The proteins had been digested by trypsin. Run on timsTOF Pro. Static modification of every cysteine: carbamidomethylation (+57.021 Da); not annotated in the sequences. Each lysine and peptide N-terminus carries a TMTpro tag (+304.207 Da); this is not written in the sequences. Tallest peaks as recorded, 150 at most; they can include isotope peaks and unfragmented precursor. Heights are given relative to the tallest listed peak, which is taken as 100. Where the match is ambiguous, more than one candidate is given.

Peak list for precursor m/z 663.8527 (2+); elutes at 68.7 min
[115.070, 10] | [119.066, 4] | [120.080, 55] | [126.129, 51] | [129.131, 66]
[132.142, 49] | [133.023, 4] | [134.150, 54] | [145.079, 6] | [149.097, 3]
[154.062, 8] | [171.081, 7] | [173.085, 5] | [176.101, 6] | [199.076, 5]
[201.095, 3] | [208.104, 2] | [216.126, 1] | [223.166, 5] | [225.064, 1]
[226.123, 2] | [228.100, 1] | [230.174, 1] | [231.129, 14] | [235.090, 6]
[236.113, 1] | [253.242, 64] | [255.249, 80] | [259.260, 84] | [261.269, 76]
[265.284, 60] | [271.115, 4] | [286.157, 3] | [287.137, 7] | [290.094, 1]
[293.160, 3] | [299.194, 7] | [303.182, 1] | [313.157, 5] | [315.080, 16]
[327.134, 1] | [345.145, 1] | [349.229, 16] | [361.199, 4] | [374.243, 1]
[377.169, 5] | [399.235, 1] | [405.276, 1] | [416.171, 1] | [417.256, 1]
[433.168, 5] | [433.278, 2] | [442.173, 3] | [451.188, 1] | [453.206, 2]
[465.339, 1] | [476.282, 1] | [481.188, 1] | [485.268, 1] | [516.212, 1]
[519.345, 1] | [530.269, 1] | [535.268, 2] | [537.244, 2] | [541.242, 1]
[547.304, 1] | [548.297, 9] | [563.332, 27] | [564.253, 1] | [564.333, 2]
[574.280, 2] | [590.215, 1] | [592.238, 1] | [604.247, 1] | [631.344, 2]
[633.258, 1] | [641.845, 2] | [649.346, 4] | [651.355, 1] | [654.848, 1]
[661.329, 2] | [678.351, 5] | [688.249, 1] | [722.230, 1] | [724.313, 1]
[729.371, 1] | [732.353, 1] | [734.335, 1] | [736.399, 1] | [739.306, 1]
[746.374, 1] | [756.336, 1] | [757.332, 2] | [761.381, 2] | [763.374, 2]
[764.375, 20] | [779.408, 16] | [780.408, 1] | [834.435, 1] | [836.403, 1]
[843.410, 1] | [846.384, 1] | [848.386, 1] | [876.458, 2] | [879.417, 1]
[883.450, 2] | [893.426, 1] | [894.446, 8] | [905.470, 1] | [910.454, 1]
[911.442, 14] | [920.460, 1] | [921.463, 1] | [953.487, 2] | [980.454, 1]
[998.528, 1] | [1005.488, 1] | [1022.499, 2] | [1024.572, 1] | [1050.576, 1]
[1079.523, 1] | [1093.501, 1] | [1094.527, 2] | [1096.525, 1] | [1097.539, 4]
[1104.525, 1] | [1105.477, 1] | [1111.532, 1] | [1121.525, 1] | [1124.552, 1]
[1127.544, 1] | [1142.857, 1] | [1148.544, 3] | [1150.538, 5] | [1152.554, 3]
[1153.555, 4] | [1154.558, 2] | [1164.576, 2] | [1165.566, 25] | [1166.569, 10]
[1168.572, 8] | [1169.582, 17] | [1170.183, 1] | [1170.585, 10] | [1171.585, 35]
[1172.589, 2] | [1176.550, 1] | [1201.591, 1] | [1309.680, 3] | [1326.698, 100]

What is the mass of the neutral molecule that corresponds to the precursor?
1325.691 Da, found by subtracting 1.00728 from the m/z and multiplying the difference by 2.

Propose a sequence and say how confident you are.
* QDTDFIQR (very strong, 99%)

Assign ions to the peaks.
120.080 Imm-F, 126.129 reporter, 129.131 reporter, 132.142 reporter, 134.150 reporter, 286.157 y2-NH3, 303.182 y2, 399.235 y3-NH3, 405.276 a1, 433.278 b1, 548.297 b2, 563.332 y4, 564.333 y4 isotope, 631.344 b3-H2O, 649.346 b3, 654.848 p-H2O++, 661.329 y5-NH3, 678.351 y5, 746.374 b4-H2O, 761.381 y6-H2O, 764.375 b4, 779.408 y6, 780.408 y6 isotope, 883.450 a5, 893.426 b5-H2O, 894.446 y7, 911.442 b5, 1326.698 p

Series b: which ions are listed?
b1, b2, b3, b4 and b5.